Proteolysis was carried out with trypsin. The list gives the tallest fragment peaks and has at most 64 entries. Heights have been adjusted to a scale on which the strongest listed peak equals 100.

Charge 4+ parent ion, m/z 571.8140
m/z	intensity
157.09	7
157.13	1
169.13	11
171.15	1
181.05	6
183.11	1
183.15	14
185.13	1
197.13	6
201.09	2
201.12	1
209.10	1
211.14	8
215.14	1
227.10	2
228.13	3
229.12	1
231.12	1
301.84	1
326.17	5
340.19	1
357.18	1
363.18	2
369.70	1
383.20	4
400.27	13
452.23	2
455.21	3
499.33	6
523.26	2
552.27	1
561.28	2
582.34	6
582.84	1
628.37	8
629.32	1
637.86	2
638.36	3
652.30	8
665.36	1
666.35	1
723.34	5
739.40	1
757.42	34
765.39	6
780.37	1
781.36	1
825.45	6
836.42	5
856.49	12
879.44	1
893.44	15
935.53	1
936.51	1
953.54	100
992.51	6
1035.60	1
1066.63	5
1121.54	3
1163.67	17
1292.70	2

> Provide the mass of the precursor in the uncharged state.
Taking the proton mass 1.00728 off the m/z and then multiplying by 4 gives 2283.227 Da.

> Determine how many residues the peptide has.
21 residues long.

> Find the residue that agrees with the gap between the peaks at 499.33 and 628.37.
The separation is 129.04, consistent with glutamate (E) at residue mass 129.04.

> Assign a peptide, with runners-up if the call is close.
* DKHAAELAGVEPLPVEEVPRK (confidence 99%)

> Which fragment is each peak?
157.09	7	?
157.13	1	int LA-CO
169.13	11	int PV-CO
171.15	1	?
181.05	6	?
183.11	1	?
183.15	14	int PL-CO
185.13	1	int LA
197.13	6	int PV
201.09	2	int AE
201.12	1	int VE-CO
209.10	1	int HA
211.14	8	int PL
215.14	1	?
227.10	2	b2-NH3
228.13	3	int AGV
229.12	1	int VE
231.12	1	?
301.84	1	?
326.17	5	int VEP
340.19	1	?
357.18	1	int AGVE
363.18	2	b3-H2O
369.70	1	?
383.20	4	b7++
400.27	13	y3
452.23	2	b4
455.21	3	int PVEE
499.33	6	y4
523.26	2	b5
552.27	1	b11-H2O++
561.28	2	b11++
582.34	6	y10++
582.84	1	?
628.37	8	y5
629.32	1	?
637.86	2	y11-H2O++
638.36	3	y11-NH3++
652.30	8	b6
665.36	1	?
666.35	1	b13++
723.34	5	?
739.40	1	y6-H2O
757.42	34	y6
765.39	6	b7
780.37	1	?
781.36	1	?
825.45	6	?
836.42	5	b8
856.49	12	y7
879.44	1	?
893.44	15	b9
935.53	1	y8-H2O
936.51	1	y8-NH3
953.54	100	y8
992.51	6	b10
1035.60	1	?
1066.63	5	y9
1121.54	3	b11
1163.67	17	y10
1292.70	2	y11

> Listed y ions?
y3, y4, y5, y6, y7, y8, y9, y10 and y11.

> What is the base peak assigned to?
The signal at m/z 953.54 corresponds to y8, namely the last 8 residues (PVEEVPRK), charge 1+.

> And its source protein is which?
lysine--tRNA ligase (SMACR_01083, A0A8S8ZWU0), residues 598 to 618.